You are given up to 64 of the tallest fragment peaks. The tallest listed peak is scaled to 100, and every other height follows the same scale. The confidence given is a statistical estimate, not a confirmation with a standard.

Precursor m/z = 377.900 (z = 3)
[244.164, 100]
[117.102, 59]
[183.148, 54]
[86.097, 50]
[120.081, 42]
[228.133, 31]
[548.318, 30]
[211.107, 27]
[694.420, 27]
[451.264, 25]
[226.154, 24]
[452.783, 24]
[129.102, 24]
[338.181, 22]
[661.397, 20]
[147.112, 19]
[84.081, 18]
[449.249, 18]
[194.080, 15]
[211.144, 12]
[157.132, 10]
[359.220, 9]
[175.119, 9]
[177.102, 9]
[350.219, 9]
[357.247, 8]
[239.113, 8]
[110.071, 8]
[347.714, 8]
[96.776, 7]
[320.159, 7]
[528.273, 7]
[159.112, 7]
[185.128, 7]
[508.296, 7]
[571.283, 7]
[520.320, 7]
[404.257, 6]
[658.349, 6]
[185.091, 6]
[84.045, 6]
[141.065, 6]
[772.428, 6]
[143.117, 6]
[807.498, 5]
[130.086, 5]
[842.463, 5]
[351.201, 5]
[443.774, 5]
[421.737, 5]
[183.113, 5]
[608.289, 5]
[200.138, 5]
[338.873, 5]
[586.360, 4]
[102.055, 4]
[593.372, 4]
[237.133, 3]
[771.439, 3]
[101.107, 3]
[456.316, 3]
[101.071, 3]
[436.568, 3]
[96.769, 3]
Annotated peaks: 84.05 imm. Q-NH3, 84.08 imm. K-NH3, 86.10 imm. L/I, 101.07 imm. Q, 101.11 imm. K, 110.07 imm. H, 129.10 y1-H2O, 130.09 y1-NH3, 147.11 y1, 200.14 a2, 211.11 b2-NH3, 226.15 y2-H2O, 228.13 b2, 244.16 y2, 338.18 internal THV, 347.71 y6++, 350.22 internal HVI, 357.25 y3, 404.26 y7++, 443.77 y8-H2O++, 449.25 internal PITH, 451.26 internal ITHV, 452.78 y8++, 456.32 y4, 508.30 y9-NH3++, 548.32 internal PITHV, 593.37 y5, 661.40 internal PITHVI, 694.42 y6, 807.50 y7
Match: VQPITHVIPK [firm, 99%]
Modified residues: none
Formula: C53H90N14O13
Bond coverage: 8 of 9
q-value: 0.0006

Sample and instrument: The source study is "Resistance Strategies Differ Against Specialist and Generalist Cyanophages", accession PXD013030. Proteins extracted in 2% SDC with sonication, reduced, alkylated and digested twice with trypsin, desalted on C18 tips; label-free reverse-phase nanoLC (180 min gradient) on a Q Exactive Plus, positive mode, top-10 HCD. The protease here was trypsin. The technique used to fragment the peptides was HCD.